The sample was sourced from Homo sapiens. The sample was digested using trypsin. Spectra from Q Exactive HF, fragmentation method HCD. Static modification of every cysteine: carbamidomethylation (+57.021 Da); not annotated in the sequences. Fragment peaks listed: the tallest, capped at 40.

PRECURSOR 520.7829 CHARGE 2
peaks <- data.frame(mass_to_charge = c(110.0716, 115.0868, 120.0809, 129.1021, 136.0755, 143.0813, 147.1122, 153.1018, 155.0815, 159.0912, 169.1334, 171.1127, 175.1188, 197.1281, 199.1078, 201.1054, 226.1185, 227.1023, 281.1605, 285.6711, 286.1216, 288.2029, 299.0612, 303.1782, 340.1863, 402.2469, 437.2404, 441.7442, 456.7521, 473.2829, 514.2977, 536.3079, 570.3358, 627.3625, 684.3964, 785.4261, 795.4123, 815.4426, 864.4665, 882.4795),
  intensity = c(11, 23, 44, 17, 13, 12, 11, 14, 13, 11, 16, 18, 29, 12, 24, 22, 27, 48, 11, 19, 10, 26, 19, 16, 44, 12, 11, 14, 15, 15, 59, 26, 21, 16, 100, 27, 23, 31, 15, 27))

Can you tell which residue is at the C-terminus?
R, that is, arginine.

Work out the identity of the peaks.
y1 at 175.1188 | b3 at 226.1185 | internal-GPM at 286.1216 | y2 at 288.2029 | internal-LPE at 340.1863 | y8++ at 456.7521 | y4 at 514.2977 | y6 at 684.3964 | y7 at 815.4426

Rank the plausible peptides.
AGPMGLPEIR - confident, 99%

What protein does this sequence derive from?
Phosphatase and actin regulator 1 (PHACTR1, Q9C0D0), residues 354 to 363.